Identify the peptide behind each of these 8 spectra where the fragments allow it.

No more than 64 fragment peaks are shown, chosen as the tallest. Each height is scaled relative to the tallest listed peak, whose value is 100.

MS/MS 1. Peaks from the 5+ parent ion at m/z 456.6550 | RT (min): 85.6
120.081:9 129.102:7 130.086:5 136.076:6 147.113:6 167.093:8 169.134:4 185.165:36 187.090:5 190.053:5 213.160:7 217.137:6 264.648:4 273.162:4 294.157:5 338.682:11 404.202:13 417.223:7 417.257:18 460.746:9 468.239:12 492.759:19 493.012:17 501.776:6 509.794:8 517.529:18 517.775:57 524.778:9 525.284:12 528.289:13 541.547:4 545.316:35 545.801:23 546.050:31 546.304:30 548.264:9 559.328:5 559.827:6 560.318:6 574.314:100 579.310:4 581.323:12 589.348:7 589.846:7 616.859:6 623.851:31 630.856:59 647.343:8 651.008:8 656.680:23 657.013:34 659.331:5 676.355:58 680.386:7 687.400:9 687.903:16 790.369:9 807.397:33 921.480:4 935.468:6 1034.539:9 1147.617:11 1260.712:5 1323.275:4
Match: VLVHNVRE[+57.0215]LEILMMQNRK
Assignment confidence: very low
Alternatives: VLVH[+57.0215]NVRELEILMMQNRK [very low]; [+57.0215]-VLVHNVRELEILMMQNRK [very low]
The site of the modification is ambiguous.
Observed mass: 2278.239 Da
Fragment matches (first sequence):
y1-H2O: 129.10
y1-NH3: 130.09
y1: 147.11
a2: 185.17
b2: 213.16
y4-NH3^2: 264.65
y4^2: 273.16
y5^2: 338.68
y6^2: 404.20
y3: 417.26
y7^2: 460.75
y4-NH3: 528.29
y4: 545.32
b5-NH3: 546.30
b9^2: 559.33
b9^2 isotope: 559.83
b10^2: 623.85
y15^3: 656.68
y15^3 isotope: 657.01
y5-NH3: 659.33
y5: 676.36
b11^2: 680.39
y6-NH3: 790.37
y6: 807.40

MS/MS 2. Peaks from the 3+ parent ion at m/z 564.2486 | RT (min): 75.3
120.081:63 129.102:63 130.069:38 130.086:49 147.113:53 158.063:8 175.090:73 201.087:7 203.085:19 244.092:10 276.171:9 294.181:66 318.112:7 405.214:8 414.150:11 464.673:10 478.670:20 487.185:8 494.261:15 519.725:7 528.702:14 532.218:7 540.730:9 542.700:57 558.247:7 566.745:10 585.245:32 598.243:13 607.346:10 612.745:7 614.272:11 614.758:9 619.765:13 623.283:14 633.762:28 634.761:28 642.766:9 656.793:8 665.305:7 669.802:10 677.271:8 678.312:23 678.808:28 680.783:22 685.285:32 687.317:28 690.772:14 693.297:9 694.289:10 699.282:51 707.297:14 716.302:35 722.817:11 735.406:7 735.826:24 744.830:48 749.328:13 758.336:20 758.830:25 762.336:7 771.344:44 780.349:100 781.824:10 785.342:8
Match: MADQLTEEQIAEFK, carrying a calcium ion in place of two protons (+37.947 Da) at an undetermined site
Assignment confidence: fairly high
Alternatives: none
Protein: Calmodulin isoform X2 (LOC113505800, A0A7E5WV73)
Organism: Trichoplusia ni
Observed mass: 1689.724 Da
Fragment matches:
imm F: 120.08
y1-H2O: 129.10
y1-NH3: 130.09
y1: 147.11
a2: 175.09
internal AE: 201.09
b2: 203.09
internal DQ: 244.09
y2-H2O: 276.17
y2: 294.18
b3: 318.11
y3-H2O: 405.21
y4: 494.26
p-H2O^3: 558.25
y9^2: 566.75
y5: 607.35
y10^2: 623.28
y11-H2O^2: 678.31
y11-NH3^2: 678.81
y11^2: 687.32
y6: 735.41
y12-H2O^2: 735.83
y12^2: 744.83
y13^2: 780.35

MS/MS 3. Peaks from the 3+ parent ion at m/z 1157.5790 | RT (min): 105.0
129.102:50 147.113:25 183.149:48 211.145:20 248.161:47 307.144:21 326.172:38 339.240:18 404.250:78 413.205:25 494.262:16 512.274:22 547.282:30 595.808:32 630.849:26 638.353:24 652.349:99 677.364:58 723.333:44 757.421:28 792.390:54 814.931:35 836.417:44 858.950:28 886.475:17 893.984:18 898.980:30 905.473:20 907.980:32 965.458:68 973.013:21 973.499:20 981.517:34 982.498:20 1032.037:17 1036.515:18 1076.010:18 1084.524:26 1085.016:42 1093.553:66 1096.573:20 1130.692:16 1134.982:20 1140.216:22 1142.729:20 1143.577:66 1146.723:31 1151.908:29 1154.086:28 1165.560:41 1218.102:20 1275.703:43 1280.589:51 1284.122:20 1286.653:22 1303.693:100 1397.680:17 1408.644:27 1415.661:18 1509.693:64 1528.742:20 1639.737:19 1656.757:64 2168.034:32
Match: [+43.0058]-WAREHLEKPIPIDSVFTQDEMIDC[+57.0215]IGVTK
Assignment confidence: medium
Alternatives: none
Observed mass: 3469.715 Da
Fragment matches:
y1-H2O: 129.10
y1: 147.11
internal PI-CO: 183.15
internal PI: 211.15
y2: 248.16
internal PID: 326.17
internal KPI: 339.24
y4: 404.25
internal PIDS: 413.21
internal PIDSV: 512.27
b8^2: 547.28
b9^2: 595.81
b10^2: 652.35
y6: 677.36
b5: 723.33
b12^2: 757.42
y7: 792.39
b13^2: 814.93
b6: 836.42
b15-H2O^2: 898.98
y8: 905.47
b15^2: 907.98
b7: 965.46
b16^2: 981.52
b17^2: 1032.04
y9: 1036.52
y19-NH3^2: 1076.01
y19^2: 1084.52
b8: 1093.55
p-NH3^3: 1151.91
y10: 1165.56
b20^2: 1218.10
a10: 1275.70
y11: 1280.59
b10-NH3: 1286.65
b10: 1303.69
b23^2: 1397.68
y12: 1408.64
y13: 1509.69
y14-NH3: 1639.74
y14: 1656.76
y19: 2168.03

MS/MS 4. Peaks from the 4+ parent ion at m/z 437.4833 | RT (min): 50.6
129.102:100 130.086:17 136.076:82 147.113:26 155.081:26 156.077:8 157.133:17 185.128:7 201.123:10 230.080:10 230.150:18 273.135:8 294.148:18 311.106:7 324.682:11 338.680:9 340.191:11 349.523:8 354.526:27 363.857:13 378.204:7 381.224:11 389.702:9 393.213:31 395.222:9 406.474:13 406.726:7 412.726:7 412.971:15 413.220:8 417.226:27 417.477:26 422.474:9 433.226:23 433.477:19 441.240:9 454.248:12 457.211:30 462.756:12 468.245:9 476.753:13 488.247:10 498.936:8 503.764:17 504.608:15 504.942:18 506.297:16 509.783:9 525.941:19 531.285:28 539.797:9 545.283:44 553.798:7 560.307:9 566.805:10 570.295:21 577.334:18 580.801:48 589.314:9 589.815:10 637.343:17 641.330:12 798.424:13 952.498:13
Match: [+43.0058]-KIDRHLYHALYM[+15.9949]K
Assignment confidence: medium
Alternatives: none
Observed mass: 1745.904 Da
Fragment matches:
y1-H2O: 129.10
y1-NH3: 130.09
imm Y: 136.08
y1: 147.11
internal AL-CO: 157.13
internal AL: 185.13
y2-CH4SO: 230.15
y2: 294.15
internal YM[+15.9949]: 311.11
b5-NH3^2: 338.68
y6^2: 389.70
b9^3: 393.21
b6-NH3^2: 395.22
p-NH3^4: 433.23
p-NH3^4 isotope: 433.48
y3: 457.21
b7-NH3^2: 476.75
y11^3: 488.25
y4-CH4SO: 506.30
y12^3: 525.94
b8-NH3^2: 545.28
b8^2: 553.80
y4: 570.30
y5-CH4SO: 577.33
b9-NH3^2: 580.80
b9^2: 589.31
b9^2 isotope: 589.82
b10-NH3^2: 637.34
y5: 641.33
b7-NH3: 952.50

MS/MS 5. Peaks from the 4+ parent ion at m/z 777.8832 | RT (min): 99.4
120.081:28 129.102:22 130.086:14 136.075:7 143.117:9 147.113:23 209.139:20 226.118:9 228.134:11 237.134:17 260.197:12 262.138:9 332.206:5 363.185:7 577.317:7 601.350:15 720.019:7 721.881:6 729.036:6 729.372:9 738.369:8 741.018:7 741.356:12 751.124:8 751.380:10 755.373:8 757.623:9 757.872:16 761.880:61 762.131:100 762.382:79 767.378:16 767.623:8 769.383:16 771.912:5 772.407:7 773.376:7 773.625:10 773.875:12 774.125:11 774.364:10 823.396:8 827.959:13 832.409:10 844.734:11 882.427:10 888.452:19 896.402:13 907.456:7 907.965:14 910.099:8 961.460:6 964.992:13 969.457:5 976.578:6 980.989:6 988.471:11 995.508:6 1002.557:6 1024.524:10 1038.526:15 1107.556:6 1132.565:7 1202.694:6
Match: no peptide assigned
Observed mass: 3107.504 Da

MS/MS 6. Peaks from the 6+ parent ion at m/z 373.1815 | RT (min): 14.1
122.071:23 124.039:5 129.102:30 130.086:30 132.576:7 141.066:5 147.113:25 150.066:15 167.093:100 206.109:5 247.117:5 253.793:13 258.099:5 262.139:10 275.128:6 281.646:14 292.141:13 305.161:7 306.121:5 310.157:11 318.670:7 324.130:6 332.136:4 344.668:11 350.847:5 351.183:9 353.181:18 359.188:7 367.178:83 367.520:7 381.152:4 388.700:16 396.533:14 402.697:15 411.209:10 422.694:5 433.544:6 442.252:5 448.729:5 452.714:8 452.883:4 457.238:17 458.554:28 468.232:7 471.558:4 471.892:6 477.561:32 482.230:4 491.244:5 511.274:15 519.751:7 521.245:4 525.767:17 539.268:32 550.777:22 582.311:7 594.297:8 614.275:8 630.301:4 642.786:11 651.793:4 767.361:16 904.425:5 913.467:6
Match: [+57.0215]-HPGGRGNAGGEHHHRINMDK
Assignment confidence: low
Alternatives: H[+57.0215]PGGRGNAGGEHHHRINMDK [very low]
The site of the modification is ambiguous.
Observed mass: 2233.045 Da
Fragment matches (first sequence):
y1-H2O: 129.10
y1-NH3: 130.09
y1: 147.11
a1: 167.09
y2: 262.14
internal HH: 275.13
b5^2: 281.65
b2: 292.14
y7^3: 305.16
internal GEH-H2O: 306.12
b6^2: 310.16
internal GEH: 324.13
y8^3: 350.85
b7^2: 367.18
internal GGEH: 381.15
y9^3: 396.53
b8^2: 402.70
b9-NH3^2: 422.69
y7^2: 457.24
y11^3: 458.55
y12^3: 477.56
y8^2: 525.77
internal PGGRGN: 539.27
y9^2: 594.30
y7: 913.47

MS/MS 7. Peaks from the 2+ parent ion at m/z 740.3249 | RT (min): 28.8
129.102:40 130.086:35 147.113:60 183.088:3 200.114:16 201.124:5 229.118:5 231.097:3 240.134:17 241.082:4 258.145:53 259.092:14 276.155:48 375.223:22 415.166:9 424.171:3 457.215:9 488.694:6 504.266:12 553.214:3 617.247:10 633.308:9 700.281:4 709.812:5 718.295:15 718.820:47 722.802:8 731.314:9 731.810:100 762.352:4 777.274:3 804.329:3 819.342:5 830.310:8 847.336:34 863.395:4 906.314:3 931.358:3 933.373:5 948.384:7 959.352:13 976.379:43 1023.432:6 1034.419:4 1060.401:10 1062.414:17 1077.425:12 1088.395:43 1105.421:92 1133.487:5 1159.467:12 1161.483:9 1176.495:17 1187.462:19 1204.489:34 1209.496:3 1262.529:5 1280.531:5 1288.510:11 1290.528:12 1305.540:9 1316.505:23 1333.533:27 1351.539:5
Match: [+43.0058]-RAGEC[+57.0215]TEEEVEK
Assignment confidence: fairly high
Alternatives: none
Elemental formula: C57H94N18O26S
Explained intensity: 83%
Protein: Small ribosomal subunit protein uS13 (LOC113493481, A0A2H4WW82)
Organism: Trichoplusia ni
Observed mass: 1478.635 Da
Residues whose order the peaks leave open: G3-E4
Fragment matches:
y1-H2O: 129.10
y1-NH3: 130.09
y1: 147.11
b1: 200.11
internal EV-CO: 201.12
internal EV: 229.12
internal TE: 231.10
internal EE-H2O: 241.08
y2-H2O: 258.15
internal EE: 259.09
y2: 276.16
y3: 375.22
b7-H2O^2: 415.17
b7^2: 424.17
b4: 457.22
b8^2: 488.69
y4: 504.27
b9^2: 553.21
b5: 617.25
y5: 633.31
b6-H2O: 700.28
b6: 718.30
p-H2O^2: 731.31
p-NH3^2: 731.81
y6: 762.35
a7: 819.34
b7-NH3: 830.31
b7: 847.34
y7: 863.40
a8: 948.38
b8-NH3: 959.35
b8: 976.38
y8: 1023.43
a9: 1077.43
b9-NH3: 1088.40
b9: 1105.42
a10: 1176.50
b10-NH3: 1187.46
b10: 1204.49
y10: 1209.50
y11-H2O: 1262.53
y11: 1280.53
a11: 1305.54
b11-NH3: 1316.51
b11: 1333.53

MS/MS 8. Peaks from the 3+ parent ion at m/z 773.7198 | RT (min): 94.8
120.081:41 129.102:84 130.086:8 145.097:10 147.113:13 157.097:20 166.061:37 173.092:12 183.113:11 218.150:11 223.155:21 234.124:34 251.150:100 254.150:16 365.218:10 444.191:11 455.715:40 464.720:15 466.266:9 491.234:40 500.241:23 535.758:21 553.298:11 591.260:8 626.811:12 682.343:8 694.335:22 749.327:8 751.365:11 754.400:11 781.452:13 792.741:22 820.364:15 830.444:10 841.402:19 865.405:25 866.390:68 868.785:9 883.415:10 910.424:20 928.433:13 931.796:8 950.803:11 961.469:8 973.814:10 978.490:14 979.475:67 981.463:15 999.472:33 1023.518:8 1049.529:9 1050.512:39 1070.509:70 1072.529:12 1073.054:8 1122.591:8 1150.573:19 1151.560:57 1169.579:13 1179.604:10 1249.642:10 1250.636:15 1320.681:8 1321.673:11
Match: LHPMSQFSAAVTALNS[-18.0106]ESTFAK
Assignment confidence: medium
Alternatives: LHPMSQFSAAVT[-18.0106]ALNSESTFAK [very low]; LHPMSQFSAAVTALNSE[-18.0106]STFAK [very low]
The site of the modification is ambiguous.
Protein: Citrate synthase (LOC113496076, A0A7E5VS57)
Organism: Trichoplusia ni
Observed mass: 2318.138 Da
Fragment matches (first sequence):
imm F: 120.08
y1-H2O: 129.10
y1-NH3: 130.09
internal TA-CO: 145.10
y1: 147.11
internal TA: 173.09
y3^2: 183.11
y2: 218.15
a2: 223.16
b2: 251.15
y3: 365.22
internal PMSQ: 444.19
b8-H2O^2: 455.72
b8^2: 464.72
y4: 466.27
b9-H2O^2: 491.23
b9^2: 500.24
b10^2: 535.76
y5: 553.30
internal PMSQF: 591.26
b12-H2O^2: 626.81
y6: 682.34
b6: 694.34
y7: 751.37
b7: 841.40
y8: 865.41
b8-H2O: 910.42
b8: 928.43
y9-NH3: 961.47
y9: 978.49
b9-H2O: 981.46
b9: 999.47
y10: 1049.53
b10: 1070.51
y11: 1150.57
b11-H2O: 1151.56
b11: 1169.58
y12: 1249.64
y12 isotope: 1250.64
y13: 1320.68
y13 isotope: 1321.67

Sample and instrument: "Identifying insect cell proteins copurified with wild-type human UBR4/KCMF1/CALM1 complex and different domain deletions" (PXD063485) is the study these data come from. Organism of origin: Trichoplusia ni. Human UBR4/KCMF1/CALM1 E4 ubiquitin ligase complexes (wild type and deletions of the KCMF1 ZZ-DZB domain, the UBR4 BS2 domain or the UBR4 UBL domain) were purified from insect cells. LC-MS identified insect proteins that copurify with the complexes, looking for proteins lost on domain deletion. Digests with three proteases were used to map the native N-termini of the copurified proteins. Each run is a combined search result covering several complex variants. Sample details: strain: High Five cells; material: purified recombinant human UBR4/KCMF1/CALM1 complex with copurified insect proteins; extract: HisTrap affinity and size-exclusion purification. The peptides come from proteins digested with trypsin. Precursors were fragmented using HCD; instrument: Orbitrap Exploris 480.